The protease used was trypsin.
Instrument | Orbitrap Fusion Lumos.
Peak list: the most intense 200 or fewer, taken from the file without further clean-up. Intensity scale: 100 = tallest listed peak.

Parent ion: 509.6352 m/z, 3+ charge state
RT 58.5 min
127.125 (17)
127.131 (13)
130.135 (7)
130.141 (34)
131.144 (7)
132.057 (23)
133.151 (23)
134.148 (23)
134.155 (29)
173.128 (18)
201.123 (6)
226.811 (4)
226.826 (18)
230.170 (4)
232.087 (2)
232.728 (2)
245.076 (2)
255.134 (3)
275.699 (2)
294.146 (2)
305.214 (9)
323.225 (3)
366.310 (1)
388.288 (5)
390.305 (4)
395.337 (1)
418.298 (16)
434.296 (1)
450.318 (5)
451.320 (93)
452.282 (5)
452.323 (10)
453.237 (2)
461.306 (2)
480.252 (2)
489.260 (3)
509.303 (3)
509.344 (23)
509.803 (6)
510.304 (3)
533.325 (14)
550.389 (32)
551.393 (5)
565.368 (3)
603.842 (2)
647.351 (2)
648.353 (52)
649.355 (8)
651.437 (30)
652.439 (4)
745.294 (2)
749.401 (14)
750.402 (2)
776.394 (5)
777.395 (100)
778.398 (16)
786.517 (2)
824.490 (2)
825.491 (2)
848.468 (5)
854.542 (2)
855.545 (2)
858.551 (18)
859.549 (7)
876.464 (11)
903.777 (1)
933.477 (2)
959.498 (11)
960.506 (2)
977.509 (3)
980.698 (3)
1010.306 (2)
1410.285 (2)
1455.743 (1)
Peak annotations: 451.320 (y1 +K(tmtpro)), 550.389 (y2 +V), 275.699 (y2^2+), 651.437 (y3 +T), 418.298 (b1 +(tmtpro)-I), 533.325 (b2 +D), 648.353 (b3 +D), 777.395 (b4 +E), 876.464 (b5 +V), 977.509 (b6 +T), 434.296 (y1-NH3), 959.498 (b6-H2O), 390.305 (a1), 749.401 (a4), 848.468 (a5), 173.128 (internal VT-CO), 201.123 (internal VT), 245.076 (internal DE), 305.214 (tag ion), 127.125 (tag reporter), 127.131 (tag reporter), 130.135 (tag reporter), 130.141 (tag reporter), 131.144 (tag reporter), 133.151 (tag reporter), 134.148 (tag reporter), 134.155 (tag reporter), 452.323 (y1 isotope), 551.393 (y2 isotope), 649.355 (b3 isotope), 652.439 (y3 isotope), 750.402 (a4 isotope), 778.398 (b4 isotope), 960.506 (b6-H2O isotope)
Top hit: (tmtpro)-IDDEVTVK(tmtpro)
Assignment confidence: firm
Close rivals: none
Mods: a TMTpro tag on the N-terminus and a TMTpro tag on K8; Monoisotopic mass: 1525.8849 Da; Explained intensity: 78%; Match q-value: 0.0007; Residues the ladder does not order: none